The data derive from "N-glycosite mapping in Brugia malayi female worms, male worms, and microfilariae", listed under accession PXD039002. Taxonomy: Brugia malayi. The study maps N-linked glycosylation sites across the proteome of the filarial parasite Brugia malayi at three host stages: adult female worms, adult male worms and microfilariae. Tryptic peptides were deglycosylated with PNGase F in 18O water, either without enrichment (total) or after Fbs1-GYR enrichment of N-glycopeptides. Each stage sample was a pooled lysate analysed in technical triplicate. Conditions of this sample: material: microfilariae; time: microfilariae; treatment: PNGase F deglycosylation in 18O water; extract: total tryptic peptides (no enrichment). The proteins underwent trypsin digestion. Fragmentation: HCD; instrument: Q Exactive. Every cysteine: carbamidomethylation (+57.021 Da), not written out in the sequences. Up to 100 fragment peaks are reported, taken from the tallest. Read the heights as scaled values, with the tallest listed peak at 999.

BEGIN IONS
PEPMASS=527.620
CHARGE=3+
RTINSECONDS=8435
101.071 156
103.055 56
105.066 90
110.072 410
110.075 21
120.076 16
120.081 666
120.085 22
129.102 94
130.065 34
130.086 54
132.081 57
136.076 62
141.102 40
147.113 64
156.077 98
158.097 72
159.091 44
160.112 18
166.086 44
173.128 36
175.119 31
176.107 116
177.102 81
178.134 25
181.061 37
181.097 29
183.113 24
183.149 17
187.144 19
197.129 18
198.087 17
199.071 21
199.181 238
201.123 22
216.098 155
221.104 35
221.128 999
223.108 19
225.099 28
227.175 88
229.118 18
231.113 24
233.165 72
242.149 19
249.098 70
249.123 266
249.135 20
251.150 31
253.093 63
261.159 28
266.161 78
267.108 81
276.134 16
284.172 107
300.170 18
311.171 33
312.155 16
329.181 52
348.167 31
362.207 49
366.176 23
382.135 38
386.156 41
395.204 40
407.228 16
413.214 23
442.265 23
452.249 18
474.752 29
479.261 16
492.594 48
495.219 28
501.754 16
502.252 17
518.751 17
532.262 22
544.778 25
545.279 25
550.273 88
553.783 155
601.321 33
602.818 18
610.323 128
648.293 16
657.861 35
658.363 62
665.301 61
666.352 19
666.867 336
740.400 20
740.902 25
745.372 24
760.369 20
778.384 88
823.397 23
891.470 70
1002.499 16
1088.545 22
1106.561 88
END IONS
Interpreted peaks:
147.113 → y1 +K
284.172 → y2 +H
413.214 → y3 +E
550.273 → y4 +H
665.301 → y5 +D
778.384 → y6 +L
891.470 → y7 +L
1106.561 → y9 +SQ
553.783 → y9++
610.323 → y10++ +I
666.867 → y11++ +L
740.400 → y12++ +F
249.123 → b2 +TF
362.207 → b3 +L
129.102 → y1-H2O
130.086 → y1-NH3
266.161 → y2-H2O
395.204 → y3-H2O
532.262 → y4-H2O
760.369 → y6-H2O
1002.499 → y8-NH3
501.754 → y8-NH3++
1088.545 → y9-H2O
544.778 → y9-H2O++
601.321 → y10-H2O++
657.861 → y11-H2O++
231.113 → b2-H2O
221.128 → a2
173.128 → internal-IS-CO
183.113 → internal-IS-H2O
198.087 → internal-SQ-H2O
199.181 → internal-LI-CO
201.123 → internal-IS
216.098 → internal-SQ
225.099 → internal-DH-CO
227.175 → internal-LI
229.118 → internal-LD
233.165 → internal-FL-CO
242.149 → internal-QL
249.098 → internal-HE-H2O
253.093 → internal-DH
261.159 → internal-FL
267.108 → internal-HE
311.171 → internal-ISQ-H2O
329.181 → internal-ISQ
366.176 → internal-LDH
382.135 → internal-DHE
442.265 → internal-LISQ
479.261 → internal-LLDH
495.219 → internal-LDHE
101.071 → imm. Q
110.072 → imm. H
120.081 → imm. F
502.252 → y8-NH3++ M+1
545.279 → y9-H2O++ M+1
740.902 → y12++ M+1
Proposed sequence: TFLISQLLDHEHK [99%]
Modified residues: none
Elemental formula: C72H113N19O21
Monoisotopic mass: 1579.8358 Da
Precursor neutral mass: 1579.838 Da